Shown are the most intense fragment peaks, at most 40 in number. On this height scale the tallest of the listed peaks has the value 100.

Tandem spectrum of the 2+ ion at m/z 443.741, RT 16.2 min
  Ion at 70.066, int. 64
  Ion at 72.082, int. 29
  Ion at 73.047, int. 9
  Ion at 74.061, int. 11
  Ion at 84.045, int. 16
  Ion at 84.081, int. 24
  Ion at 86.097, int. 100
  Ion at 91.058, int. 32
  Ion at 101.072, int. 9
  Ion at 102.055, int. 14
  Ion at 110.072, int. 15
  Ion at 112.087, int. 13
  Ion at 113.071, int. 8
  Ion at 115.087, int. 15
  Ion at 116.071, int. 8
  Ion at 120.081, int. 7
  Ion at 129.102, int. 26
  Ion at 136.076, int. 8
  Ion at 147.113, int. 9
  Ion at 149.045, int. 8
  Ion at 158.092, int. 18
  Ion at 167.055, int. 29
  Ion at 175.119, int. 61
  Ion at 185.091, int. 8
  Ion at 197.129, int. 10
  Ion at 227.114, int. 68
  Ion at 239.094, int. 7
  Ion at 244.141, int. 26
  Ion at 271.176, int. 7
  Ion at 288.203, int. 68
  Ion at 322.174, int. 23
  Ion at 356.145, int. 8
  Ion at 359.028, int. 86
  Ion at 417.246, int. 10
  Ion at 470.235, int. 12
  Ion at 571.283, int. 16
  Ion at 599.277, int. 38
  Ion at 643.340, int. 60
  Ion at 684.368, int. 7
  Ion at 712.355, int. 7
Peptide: SRPEELR 90%
Modifications: none
Calculated mass: 885.4668 Da
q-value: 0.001
Precursor neutral mass: 885.467 Da
Peptide ends: one end was not made by the enzyme
Ion assignments: 175.119 = y1; 288.203 = y2; 417.246 = y3; 643.340 = y5; 322.174 = y5++; 244.141 = b2; 470.235 = b4; 599.277 = b5; 712.355 = b6; 158.092 = y1-NH3; 271.176 = y2-NH3; 227.114 = b2-NH3; 571.283 = a5; 684.368 = a6; 356.145 = internal-PEE; 70.066 = Imm-P; 84.045 = Imm-E-H2O; 86.097 = Imm-L/I; 102.055 = Imm-E; 112.087 = Imm-R-NH3

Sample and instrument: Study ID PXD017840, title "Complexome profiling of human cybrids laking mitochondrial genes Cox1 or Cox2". This one is from Homo sapiens. The sample: run type: fraction series; strain: 143B osteosarcoma-derived cybrid; genotype: lacking mitochondrial MT-CO1 (Cox1); extract: blue-native gel slice, in-gel tryptic digest; fraction: 36. enzyme=trypsin. Mass spectrometer Q Exactive, fragmentation HCD.